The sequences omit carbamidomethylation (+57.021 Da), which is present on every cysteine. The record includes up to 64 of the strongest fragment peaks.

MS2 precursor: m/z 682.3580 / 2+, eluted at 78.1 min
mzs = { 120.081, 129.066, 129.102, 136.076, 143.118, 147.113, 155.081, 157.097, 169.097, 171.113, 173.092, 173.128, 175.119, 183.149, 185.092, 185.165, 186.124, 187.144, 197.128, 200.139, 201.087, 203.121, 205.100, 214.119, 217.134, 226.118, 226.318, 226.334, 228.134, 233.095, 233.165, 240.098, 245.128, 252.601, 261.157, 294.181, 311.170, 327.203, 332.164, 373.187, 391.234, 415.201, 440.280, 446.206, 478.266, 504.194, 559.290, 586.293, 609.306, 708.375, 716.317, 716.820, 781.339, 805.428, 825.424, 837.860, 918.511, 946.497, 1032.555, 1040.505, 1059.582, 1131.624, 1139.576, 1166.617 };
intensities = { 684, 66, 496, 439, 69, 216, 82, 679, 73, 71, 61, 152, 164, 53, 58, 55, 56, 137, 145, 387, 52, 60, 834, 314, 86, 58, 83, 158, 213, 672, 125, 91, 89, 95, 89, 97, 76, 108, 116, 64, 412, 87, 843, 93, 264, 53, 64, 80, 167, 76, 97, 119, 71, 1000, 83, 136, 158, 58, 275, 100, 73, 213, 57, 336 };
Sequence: TMVNLPVMSPFK, 99%
Modifications: none | Theoretical neutral mass: 1362.7040 Da | Explained intensity: 64% | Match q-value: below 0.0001 | Protein: Inositol-trisphosphate 3-kinase A (Itpka, P17105) | Residues: 170-181 | Organism: Rattus norvegicus
Peaks accounted for:
  120.081 immonium F
  129.102 y1-H2O+
  147.113 y1+
  157.097 int SP-CO
  185.092 int SP
  186.124 int VN-CO
  197.128 int PV
  200.139 int NL-CO
  205.100 a2+
  214.119 int VN
  217.134 int PF-CO
  228.134 int NL
  233.095 b2+
  245.128 int PF
  294.181 y2+
  327.203 int VNL
  332.164 b3+
  391.234 y3+
  415.201 int PVMS
  446.206 b4+
  478.266 y4+
  559.290 b5+
  609.306 y5+
  708.375 y6+
  805.428 y7+
  918.511 y8+
  1032.555 y9+
  1131.624 y10+

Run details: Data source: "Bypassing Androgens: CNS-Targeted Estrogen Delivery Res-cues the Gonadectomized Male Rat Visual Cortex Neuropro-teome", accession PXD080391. The sample under study is from Rattus norvegicus. Experimental condition: strain: Brown Norway; material: visual cortex; treatment: orchiectomy. Digestion: trypsin. Instrument: Orbitrap Exploris 480.